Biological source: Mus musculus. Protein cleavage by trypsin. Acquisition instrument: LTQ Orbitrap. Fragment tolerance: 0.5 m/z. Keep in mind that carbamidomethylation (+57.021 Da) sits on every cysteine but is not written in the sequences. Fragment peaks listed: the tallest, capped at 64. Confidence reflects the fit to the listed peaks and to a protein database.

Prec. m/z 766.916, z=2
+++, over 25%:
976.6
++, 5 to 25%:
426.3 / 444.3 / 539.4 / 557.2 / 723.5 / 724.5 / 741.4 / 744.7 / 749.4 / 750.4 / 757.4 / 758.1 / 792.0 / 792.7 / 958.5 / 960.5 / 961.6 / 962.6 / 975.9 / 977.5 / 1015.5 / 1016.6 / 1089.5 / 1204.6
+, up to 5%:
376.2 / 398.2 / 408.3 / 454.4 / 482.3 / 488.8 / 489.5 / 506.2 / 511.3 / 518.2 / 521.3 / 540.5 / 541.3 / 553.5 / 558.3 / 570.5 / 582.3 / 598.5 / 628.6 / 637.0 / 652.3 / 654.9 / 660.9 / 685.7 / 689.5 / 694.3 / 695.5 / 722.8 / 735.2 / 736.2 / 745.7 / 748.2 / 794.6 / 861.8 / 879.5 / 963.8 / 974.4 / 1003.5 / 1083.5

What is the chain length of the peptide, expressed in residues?
Peptide length = 16 residues.

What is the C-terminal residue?
K, that is, lysine.

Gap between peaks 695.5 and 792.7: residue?
Observed 97.2, residue mass 97.1, matched to proline (P).

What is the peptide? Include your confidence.
TGGLDLPSPPSGTSLK(+6.02) 99%

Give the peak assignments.
976.6 y(10), 723.5 b(8)-H2O, 539.4 b(6)-H2O, 1089.5 y(11), 557.2 b(6), 758.1 p-H2O++, 792.7 y(8), 426.3 b(5)-H2O, 1204.6 y(12), 977.5 y(10) isotope, 958.5 y(10)-H2O, 444.3 b(5), 741.4 b(8), 695.5 y(7), 511.3 y(5), 558.3 b(6) isotope, 879.5 y(9), 540.5 b(6)-H2O isotope

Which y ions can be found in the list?
y5, y7, y8, y9, y10, y11 and y12.

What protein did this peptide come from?
Procollagen C-endopeptidase enhancer 1 (Pcolce, Q61398), residues 389 to 404.